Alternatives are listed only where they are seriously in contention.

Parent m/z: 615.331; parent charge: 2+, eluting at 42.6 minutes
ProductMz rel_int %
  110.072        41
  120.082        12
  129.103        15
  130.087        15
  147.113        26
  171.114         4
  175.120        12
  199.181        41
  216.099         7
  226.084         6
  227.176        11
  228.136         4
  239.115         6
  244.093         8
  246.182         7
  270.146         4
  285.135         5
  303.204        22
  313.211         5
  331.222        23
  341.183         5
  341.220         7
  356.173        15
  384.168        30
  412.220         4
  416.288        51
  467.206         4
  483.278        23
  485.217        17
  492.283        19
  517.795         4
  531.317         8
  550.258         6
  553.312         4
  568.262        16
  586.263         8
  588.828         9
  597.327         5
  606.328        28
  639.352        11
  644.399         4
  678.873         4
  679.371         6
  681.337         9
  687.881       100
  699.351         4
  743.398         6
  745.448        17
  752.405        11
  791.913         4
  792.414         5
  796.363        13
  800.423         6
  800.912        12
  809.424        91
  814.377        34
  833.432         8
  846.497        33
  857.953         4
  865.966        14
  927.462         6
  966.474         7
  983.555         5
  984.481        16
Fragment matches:
- 147.113: y1 +K
- 246.182: y2 +V
- 303.204: y3 +G
- 416.288: y4 +I
- 531.317: y5 +D
- 644.399: y6 +I
- 745.448: y7 +T
- 846.497: y8 +T
- 983.555: y9 +H
- 492.283: y9^2
- 384.168: b3 +[Acetyl]-GFH
- 485.217: b4 +T
- 586.263: b5 +T
- 699.351: b6 +I
- 814.377: b7 +D
- 927.462: b8 +I
- 984.481: b9 +G
- 129.103: y1-H2O
- 130.087: y1-NH3
- 483.278: y9-H2O^2
- 467.206: b4-H2O
- 681.337: b6-H2O
- 796.363: b7-H2O
- 966.474: b9-H2O
- 356.173: a3
- 606.328: parent-H2O^2
- 171.114: int. IG
- 239.115: int. HT
- 285.135: int. FH
- 110.072: Imm-H
- 120.082: Imm-F
Top hit: [Acetyl]-GFHTTIDIGVK (99%)
Mods: acetylation on the N-terminus | Matched intensity: 52% | Bond coverage: 9 of 10 | Protein: Calponin-3 (CNN3, Q15417)

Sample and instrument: organism=Homo sapiens. The digestion used trypsin. MS/MS fragmentation: HCD.